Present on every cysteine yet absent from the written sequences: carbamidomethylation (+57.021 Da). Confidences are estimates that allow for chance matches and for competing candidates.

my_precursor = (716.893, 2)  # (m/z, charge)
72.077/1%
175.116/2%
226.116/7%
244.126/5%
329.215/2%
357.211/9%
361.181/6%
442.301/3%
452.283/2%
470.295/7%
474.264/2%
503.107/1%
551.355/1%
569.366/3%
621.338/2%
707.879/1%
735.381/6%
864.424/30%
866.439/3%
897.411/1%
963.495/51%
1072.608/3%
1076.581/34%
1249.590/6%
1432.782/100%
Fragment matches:
| m/z | ion |
|---|---|
| 175.116 | y1 +R |
| 361.181 | y3 +GE |
| 474.264 | y4 +L |
| 621.338 | y5 +F |
| 735.381 | y6 +N |
| 864.424 | y7 +E |
| 963.495 | y8 +V |
| 1076.581 | y9 +L |
| 244.126 | b3 +GSV |
| 357.211 | b4 +L |
| 470.295 | b5 +L |
| 569.366 | b6 +V |
| 1072.608 | b10 |
| 226.116 | b3-H2O |
| 452.283 | b5-H2O |
| 551.355 | b6-H2O |
| 442.301 | a5 |
| 707.879 | p-H2O^2+ |
| 1432.782 | p |
Suggested sequence: GSVLLVENFLGER
ID confidence: 0.99
Formula: C64H105N17O20; Theoretical neutral mass: 1431.7722 Da; Matched intensity: 95%; Bond coverage: 9 of 12; Residues whose order the peaks leave open: G1-V3, G11-E12

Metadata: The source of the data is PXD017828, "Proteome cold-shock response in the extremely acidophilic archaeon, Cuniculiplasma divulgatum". Material from Cuniculiplasma divulgatum was analysed. Conditions of this sample: strain: S5 (JCM 30642T); material: cells; medium: modified DSMZ medium 88. The protease used was trypsin.